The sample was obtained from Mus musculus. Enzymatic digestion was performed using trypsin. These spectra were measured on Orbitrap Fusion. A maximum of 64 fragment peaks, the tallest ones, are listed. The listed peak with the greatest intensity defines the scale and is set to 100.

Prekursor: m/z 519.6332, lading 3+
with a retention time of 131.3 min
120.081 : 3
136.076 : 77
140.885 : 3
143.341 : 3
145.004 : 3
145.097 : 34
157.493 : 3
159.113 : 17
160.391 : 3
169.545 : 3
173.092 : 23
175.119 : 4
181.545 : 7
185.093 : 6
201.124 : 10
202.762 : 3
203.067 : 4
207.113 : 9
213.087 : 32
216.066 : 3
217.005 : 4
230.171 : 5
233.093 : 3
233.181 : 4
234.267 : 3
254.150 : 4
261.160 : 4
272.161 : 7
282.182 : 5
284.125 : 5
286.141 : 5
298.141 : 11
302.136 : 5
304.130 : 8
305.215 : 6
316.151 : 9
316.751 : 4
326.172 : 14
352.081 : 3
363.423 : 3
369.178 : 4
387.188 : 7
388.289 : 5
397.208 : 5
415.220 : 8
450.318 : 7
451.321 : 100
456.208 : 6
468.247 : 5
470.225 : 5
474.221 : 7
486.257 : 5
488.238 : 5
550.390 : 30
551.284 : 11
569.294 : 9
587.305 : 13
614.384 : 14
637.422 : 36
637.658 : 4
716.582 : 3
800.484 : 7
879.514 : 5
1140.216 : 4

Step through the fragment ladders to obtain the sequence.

Charge 3+ and m/z 519.6332 put the neutral mass of the precursor at 1555.878 Da.

y ladder as read from the C-terminus, with water plus a proton (19.018) as the base:
y1 451.321: +432.303 = K(+304.21)
y2 550.390: +99.069 = V
y3 637.422: +87.032 = S
y4 800.484: +163.062 = Y
Delta (MH+ - last y): 756.40 = a stretch of undetermined residues

Starting from a proton (1.007), the b series reads from the N-terminus:
b2 173.092: +172.085 = a mass that would fit A + T
b3 272.161: +99.069 = V
b4 387.188: +115.027 = D
b5 474.221: +87.033 = S
b6 587.305: +113.084 = L/I

Across the two ladders, b 587.305 to the complement of y 800.484: 170.10 = a mass that would fit A + V, or G + L/I

These singly charged ions give only part of the sequence: {172.085}VDSL{170.10}YSVK(tmtpro). Read L as L or I.

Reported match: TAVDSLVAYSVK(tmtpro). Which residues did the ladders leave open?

- TA: calculated 172.085, observed 172.085
- VA: calculated 170.106, observed 170.10
Calculated mass 1555.878 Da; observed 1555.878 Da.

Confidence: 99%
Ions assigned: {"136.08": "immonium Y", "145.10": "a2", "173.09": "b2", "201.12": "SL internal", "203.07": "DS internal", "254.15": "b3-18", "272.16": "b3", "284.13": "VDS-18 internal", "286.14": "AVD internal", "298.14": "DSL-18 internal", "302.14": "VDS internal", "305.22": "intact tag", "316.15": "DSL internal", "369.18": "b4-18", "387.19": "b4", "415.22": "VDSL internal", "451.32": "y1", "456.21": "b5-18", "474.22": "b5", "550.39": "y2", "569.29": "b6-18", "587.31": "b6", "637.42": "y3", "800.48": "y4"}